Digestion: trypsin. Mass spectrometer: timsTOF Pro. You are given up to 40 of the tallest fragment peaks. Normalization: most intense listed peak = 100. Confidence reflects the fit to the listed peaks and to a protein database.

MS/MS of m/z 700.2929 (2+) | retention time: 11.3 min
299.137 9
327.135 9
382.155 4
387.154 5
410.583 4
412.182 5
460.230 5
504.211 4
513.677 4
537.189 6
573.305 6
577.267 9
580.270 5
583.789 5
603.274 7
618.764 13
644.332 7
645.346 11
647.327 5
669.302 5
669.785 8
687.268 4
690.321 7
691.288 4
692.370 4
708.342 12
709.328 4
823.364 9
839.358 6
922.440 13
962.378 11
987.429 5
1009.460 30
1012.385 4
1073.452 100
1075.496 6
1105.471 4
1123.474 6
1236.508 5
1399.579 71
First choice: YYSYDEEM[+15.9949]KR (strong)
Modified residues: oxidation on M8
Formula: C61H86N14O22S
Theoretical neutral mass: 1398.5762 Da
Backbone bonds with an ion: 4 of 9
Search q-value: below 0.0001
From protein: interstitial collagenase (MMP13, B5X4P7)
Neutral mass: 1398.571 Da
Residues whose order the peaks leave open: S3-Y4, E6-R10
Peak labels: {"299.137": "a2", "327.135": "b2", "412.182": "y6++", "618.764": "y9++", "690.321": "y5-H2O", "691.288": "p-H2O++", "708.342": "y5", "823.364": "y6", "1009.460": "y8-CH4SO", "1073.452": "y8", "1236.508": "y9", "1399.579": "p"}